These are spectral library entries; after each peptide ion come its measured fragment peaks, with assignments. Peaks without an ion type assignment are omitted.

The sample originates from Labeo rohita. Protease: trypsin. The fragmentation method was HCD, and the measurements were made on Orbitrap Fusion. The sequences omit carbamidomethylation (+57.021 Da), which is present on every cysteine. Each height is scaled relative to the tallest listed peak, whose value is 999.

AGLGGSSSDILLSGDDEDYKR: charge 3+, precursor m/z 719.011
  175.118 [170] y1
  242.149 [136] b3
  466.276 [95] y3
  542.728 [132] y9 2+
  599.273 [98] y10 2+
  710.352 [154] y5
  732.311 [87] b9
  825.373 [143] y6
  856.897 [87] y15 2+
  928.925 [153] y17 2+
  957.441 [594] y18 2+
  997.418 [466] y8
  1084.450 [999] y9
  1197.533 [621] y10
  1310.620 [402] y11
Confidence: 0.99

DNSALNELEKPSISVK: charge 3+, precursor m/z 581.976
  129.101 [999] y1-H2O
  130.085 [305] y1-NH3
  147.112 [690] y1
  202.081 [663] a2
  212.065 [306] b2-H2O
  213.049 [278] b2-NH3
  215.138 [194] y4-NH3 2+
  230.075 [563] b2
  299.095 [316] b3-H2O
  333.211 [213] y3
  357.176 [266] int(LNE)
  556.317 [126] y10-H2O 2+
  622.344 [694] y11 2+
  630.377 [848] y6
  678.885 [723] y12 2+
  714.407 [331] y13 2+
  757.922 [399] y14 2+
  887.511 [401] y8
  1000.596 [258] y9
  1129.642 [197] y10
Confidence: 0.99

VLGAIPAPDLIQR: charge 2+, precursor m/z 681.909
  101.070 [14] imm(Q)
  141.101 [16] int(PA-CO)
  143.117 [14] int(LG-CO)
  169.096 [26] int(PA)
  171.112 [16] int(LG)
  175.118 [29] y1
  185.164 [91] a2
  213.158 [65] b2
  214.154 [16] int(IQ-CO)
  242.148 [112] int(IQ)
  270.180 [140] b3
  313.222 [117] a4
  341.216 [295] b4
  355.232 [60] int(LIQ)
  371.214 [25] y6 2+
  426.305 [69] a5
  454.299 [36] b5
  455.259 [30] y8 2+
  529.343 [69] y4
  741.421 [66] y6
  812.457 [21] y7
  892.475 [14] y8-NH3
  909.509 [999] y8
  1022.591 [58] y9
Confidence: 0.99

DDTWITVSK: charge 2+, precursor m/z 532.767
  129.101 [369] y1-H2O
  130.085 [167] y1-NH3
  147.112 [288] y1
  159.090 [885] imm(W)
  203.065 [397] a2
  216.133 [174] y2-H2O
  231.060 [593] b2
  234.143 [711] y2
  314.096 [125] b3-H2O
  332.107 [200] b3
  333.211 [313] y3
  358.702 [79] y6-NH3 2+
  434.258 [887] y4
  466.246 [102] y8-H2O 2+
  500.173 [147] b4-H2O
  547.342 [999] y5
  733.420 [630] y6
  834.466 [341] y7
Confidence: 0.99

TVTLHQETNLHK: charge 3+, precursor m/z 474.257
  101.070 [107] imm(Q)
  102.054 [295] imm(E)
  110.070 [416] imm(H)
  129.101 [230] y1-H2O
  130.085 [85] y1-NH3
  147.112 [128] y1
  173.127 [999] a2
  183.111 [175] b2-H2O
  201.122 [195] b2
  266.159 [55] y2-H2O
  284.170 [135] y2
  352.197 [97] int(TLH)
  494.749 [87] y8-H2O 2+
  503.756 [340] y8 2+
  560.298 [61] y9 2+
  601.815 [50] y10-H2O 2+
  610.821 [136] y10 2+
  612.349 [42] y5
  741.388 [77] y6
  851.434 [50] y7-H2O
  852.426 [87] y7-NH3
  869.445 [112] y7
  1006.505 [66] y8
Confidence: 0.99

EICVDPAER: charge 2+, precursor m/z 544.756
  133.042 [278] imm(C(cam))
  158.091 [115] y1-NH3
  175.118 [300] y1
  215.137 [516] a2
  225.121 [59] b2-H2O
  236.626 [27] y4 2+
  243.133 [46] b2
  287.133 [101] y2-NH3
  294.143 [42] y5 2+
  304.159 [41] y2
  375.131 [82] int(CVD)
  385.151 [244] b3-H2O
  403.163 [52] b3
  423.691 [83] y7 2+
  455.223 [49] y4-NH3
  472.249 [999] y4
  587.275 [339] y5
  686.342 [243] y6
  846.370 [437] y7
Confidence: 0.99